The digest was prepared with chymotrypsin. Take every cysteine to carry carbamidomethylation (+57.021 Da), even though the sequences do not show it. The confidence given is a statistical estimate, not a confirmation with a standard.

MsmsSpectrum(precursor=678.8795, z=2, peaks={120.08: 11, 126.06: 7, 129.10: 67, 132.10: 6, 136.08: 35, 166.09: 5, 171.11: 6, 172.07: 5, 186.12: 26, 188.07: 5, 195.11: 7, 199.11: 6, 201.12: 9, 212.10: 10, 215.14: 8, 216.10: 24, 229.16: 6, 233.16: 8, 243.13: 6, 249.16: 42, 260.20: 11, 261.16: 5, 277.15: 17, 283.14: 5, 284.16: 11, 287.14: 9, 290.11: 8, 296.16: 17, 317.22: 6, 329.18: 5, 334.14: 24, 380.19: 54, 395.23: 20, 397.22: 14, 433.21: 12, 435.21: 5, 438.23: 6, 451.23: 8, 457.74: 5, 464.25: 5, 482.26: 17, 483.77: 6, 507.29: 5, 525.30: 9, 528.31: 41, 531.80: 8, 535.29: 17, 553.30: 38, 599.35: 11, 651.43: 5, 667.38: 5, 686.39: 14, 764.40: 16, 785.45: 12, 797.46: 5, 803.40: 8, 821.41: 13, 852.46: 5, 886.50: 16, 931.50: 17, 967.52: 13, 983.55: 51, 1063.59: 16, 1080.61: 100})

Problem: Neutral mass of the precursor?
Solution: The expression (m/z − 1.00728) × 2 evaluates to 1355.744 Da.

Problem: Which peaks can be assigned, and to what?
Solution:
132.10 y1
260.20 y2
317.22 y3
528.31 y5
599.35 y6
686.39 y7
785.45 y8
886.50 y9
983.55 y10
1080.61 y11
277.15 b2
483.77 y10-NH3++
531.80 y11-H2O++
249.16 a2
283.14 APN internal
296.16 PPT internal
395.23 PPTV internal
397.22 PNGK internal
482.26 PPTVS internal
553.30 PPTVSA internal
136.08 immonium Y

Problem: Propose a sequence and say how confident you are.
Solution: LYPPTVSAPNGKL
ID confidence: near certain

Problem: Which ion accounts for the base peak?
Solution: The annotation at m/z 1080.61 is y11, which stands for the last 11 residues (PPTVSAPNGKL), charge 1+.